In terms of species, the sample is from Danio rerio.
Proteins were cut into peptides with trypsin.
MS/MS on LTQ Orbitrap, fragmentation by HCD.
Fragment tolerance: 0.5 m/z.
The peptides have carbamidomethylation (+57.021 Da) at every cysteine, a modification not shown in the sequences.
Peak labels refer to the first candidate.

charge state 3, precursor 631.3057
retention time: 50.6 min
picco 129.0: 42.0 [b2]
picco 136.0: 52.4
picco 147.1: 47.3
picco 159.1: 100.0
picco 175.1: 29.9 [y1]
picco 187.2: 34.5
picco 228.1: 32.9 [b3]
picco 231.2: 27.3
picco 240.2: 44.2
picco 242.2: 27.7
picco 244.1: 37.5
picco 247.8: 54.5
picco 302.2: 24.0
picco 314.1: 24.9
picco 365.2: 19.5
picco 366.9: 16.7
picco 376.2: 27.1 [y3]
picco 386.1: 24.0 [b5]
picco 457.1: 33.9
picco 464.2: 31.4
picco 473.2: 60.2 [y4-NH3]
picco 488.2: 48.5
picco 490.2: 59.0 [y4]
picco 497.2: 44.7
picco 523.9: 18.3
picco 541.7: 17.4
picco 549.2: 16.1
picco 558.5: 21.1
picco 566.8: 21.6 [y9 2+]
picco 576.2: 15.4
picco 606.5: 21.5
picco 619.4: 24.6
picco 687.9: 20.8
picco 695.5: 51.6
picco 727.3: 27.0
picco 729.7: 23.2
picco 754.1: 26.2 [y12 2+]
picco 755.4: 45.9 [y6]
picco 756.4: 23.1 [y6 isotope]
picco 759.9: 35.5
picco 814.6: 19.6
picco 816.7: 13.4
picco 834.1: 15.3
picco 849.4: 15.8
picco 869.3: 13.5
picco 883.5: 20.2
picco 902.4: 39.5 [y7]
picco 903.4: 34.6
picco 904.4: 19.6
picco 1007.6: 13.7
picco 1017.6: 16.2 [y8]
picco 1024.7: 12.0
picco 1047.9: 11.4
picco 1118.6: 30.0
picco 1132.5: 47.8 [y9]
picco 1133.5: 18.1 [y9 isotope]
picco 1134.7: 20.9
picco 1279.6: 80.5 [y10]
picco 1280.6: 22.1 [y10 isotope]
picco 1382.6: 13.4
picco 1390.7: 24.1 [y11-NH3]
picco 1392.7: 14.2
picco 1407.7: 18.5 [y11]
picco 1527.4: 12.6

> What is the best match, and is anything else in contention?
GAVASVQFDDFHKNSNR, near certain, 99%

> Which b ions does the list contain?
b2, b3 and b5.

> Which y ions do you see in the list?
y1, y3, y4, y6, y7, y8, y9, y10, y11 and y12.

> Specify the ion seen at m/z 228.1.
m/z 228.1 is identified as b3, representing the first 3 residues (GAV), charge 1+.